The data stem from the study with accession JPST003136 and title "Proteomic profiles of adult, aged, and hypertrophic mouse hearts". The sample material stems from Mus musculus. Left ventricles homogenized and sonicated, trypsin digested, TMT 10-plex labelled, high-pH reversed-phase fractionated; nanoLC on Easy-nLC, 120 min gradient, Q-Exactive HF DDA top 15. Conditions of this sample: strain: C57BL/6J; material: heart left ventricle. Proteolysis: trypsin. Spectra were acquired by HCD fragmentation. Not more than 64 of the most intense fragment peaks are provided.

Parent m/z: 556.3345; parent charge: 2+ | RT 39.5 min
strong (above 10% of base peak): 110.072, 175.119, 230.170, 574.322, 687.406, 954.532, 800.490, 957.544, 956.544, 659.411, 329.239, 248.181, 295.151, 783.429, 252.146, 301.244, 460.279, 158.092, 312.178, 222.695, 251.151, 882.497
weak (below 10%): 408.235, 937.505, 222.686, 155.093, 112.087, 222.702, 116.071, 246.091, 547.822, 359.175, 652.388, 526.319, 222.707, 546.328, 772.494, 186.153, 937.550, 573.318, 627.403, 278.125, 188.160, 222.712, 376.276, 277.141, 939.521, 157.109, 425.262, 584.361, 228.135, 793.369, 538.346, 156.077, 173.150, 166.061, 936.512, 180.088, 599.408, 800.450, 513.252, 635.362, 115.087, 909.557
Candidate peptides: {"(tmt)-VMNILHR": "firm"}
Chemical formula: C46[13C]4H87N14[15N]O11S; Theoretical neutral mass: 1110.6535 Da; Share of listed intensity explained: 69%; Bonds covered: 6 of 6; From protein: NADH-ubiquinone oxidoreductase 75 kDa subunit, mitochondrial (Ndufs1, Q91VD9); Residues whose order the peaks leave open: none
Assigned peaks: 110.072 = immonium H | 112.087 = immonium R-NH3 | 157.109 = y1-H2O | 158.092 = y1-NH3 | 175.119 = y1 | 228.135 = int. NI | 230.170 = cleaved tag | 246.091 = int. MN | 251.151 = int. LH | 295.151 = y2-NH3 | 301.244 = a1 | 312.178 = y2 | 329.239 = b1 | 359.175 = int. MNI | 408.235 = y3-NH3 | 425.262 = y3 | 460.279 = b2 | 538.346 = y4 | 546.328 = a3 | 547.822 = precursor-NH3^2 | 574.322 = b3 | 635.362 = y5-NH3 | 652.388 = y5 | 659.411 = a4 | 687.406 = b4 | 772.494 = a5 | 783.429 = y6 | 800.490 = b5 | 909.557 = a6 | 937.550 = b6